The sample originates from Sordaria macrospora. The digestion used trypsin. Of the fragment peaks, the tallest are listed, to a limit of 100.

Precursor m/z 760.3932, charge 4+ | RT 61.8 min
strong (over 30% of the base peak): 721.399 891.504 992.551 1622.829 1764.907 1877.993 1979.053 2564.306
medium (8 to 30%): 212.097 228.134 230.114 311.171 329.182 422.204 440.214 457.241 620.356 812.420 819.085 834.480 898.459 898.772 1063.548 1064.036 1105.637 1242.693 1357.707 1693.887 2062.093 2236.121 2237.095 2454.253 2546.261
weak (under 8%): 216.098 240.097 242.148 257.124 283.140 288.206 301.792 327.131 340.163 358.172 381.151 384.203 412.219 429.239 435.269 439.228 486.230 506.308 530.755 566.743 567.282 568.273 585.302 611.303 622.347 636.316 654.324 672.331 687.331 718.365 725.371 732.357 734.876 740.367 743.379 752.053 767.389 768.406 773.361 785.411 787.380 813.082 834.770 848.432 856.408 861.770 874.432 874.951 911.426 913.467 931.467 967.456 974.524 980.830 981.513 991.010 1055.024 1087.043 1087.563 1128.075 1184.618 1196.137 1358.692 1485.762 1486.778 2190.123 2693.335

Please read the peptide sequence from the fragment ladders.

For precursor m/z 760.3932 and charge 4+: neutral mass 3037.544 Da.

y ladder from the C-terminus, baseline water + proton = 19.018:
y2 288.206: +269.188 = a gap that may be L/I + R (this step gives no order)
y3 435.269: +147.063 = F
y4 506.308: +71.039 = A
y5 620.356: +114.048 = N
y6 721.399: +101.043 = T
y7 834.480: +113.081 = L/I
y8 891.504: +57.024 = G
y9 992.551: +101.047 = T
y10 1105.637: +113.086 = L/I
y11 1242.693: +137.056 = H
y12 1357.707: +115.014 = D
y13 1485.762: +128.055 = Q
y14 1622.829: +137.067 = H
y16 1764.907: +142.078 = possibly A + A
y17 1877.993: +113.086 = L/I
y18 1979.053: +101.060 = T
y? 2454.253: +475.200 = unidentified residues
Delta mass, final y ion to intact peptide (MH+): 584.30 = unidentified residues

b ions in order from the N-terminus, measured from a proton (1.007):
b? 228.134: +227.127 = a gap that may be A + R, or L/I + N, or Q + V (this step gives no order)
b? 329.182: +101.048 = T
b? 457.241: +128.059 = Q
b? 585.302: +128.061 = Q
b? 672.331: +87.029 = S
b? 785.411: +113.080 = L/I
b? 913.467: +128.056 = Q

From b 913.467, y 1979.053 and the neutral mass: 147.04 = M(+15.99)

Together the steps give [227.127 Da]TQQSLQM(+15.99)TL[142.078 Da]HQDHLTGLTNAF[269.188 Da], with each open stretch written as its mass. Leu and Ile weigh the same, so both are written L.

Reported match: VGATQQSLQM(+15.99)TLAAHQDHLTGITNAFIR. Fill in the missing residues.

227.127 = VGA (calculated 227.127)
142.078 = AA (calculated 142.074)
269.188 = IR (calculated 269.185)
Its calculated mass is 3037.540 Da, and the precursor gives 3037.544.

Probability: 99%
Peaks accounted for: {"288.206": "y2 +IR", "435.269": "y3 +F", "506.308": "y4 +A", "620.356": "y5 +N", "721.399": "y6 +T", "834.480": "y7 +I", "891.504": "y8 +G", "992.551": "y9 +T", "1105.637": "y10 +L", "1242.693": "y11 +H", "1357.707": "y12 +D", "1485.762": "y13 +Q", "1622.829": "y14 +H", "1693.887": "y15 +A", "1764.907": "y16 +A", "1877.993": "y17 +L", "1979.053": "y18 +T", "1063.548": "y19++ +M(+15.99)", "752.053": "y20+++ +Q", "2454.253": "y22 +SL", "228.134": "b3 +VGA", "329.182": "b4 +T", "457.241": "b5 +Q", "585.302": "b6 +Q", "672.331": "b7 +S", "785.411": "b8 +L", "913.467": "b9 +Q", "967.456": "b18++", "974.524": "y9-H2O", "734.876": "y13-NH3++", "874.432": "y16-NH3++", "981.513": "y18-NH3++", "2062.093": "y19-CH4SO", "1055.024": "y19-NH3++", "2236.121": "y20-H2O", "2237.095": "y20-NH3", "2564.306": "y23-H2O", "2693.335": "y24-NH3", "311.171": "b4-H2O", "439.228": "b5-H2O", "440.214": "b5-NH3", "567.282": "b6-H2O", "568.273": "b6-NH3", "654.324": "b7-H2O", "216.098": "internal-QS", "230.114": "internal-TQ", "242.148": "internal-LQ", "257.124": "internal-QQ", "340.163": "internal-TQQ-H2O", "358.172": "internal-TQQ", "381.151": "internal-HQD", "1486.778": "y13 isotope"}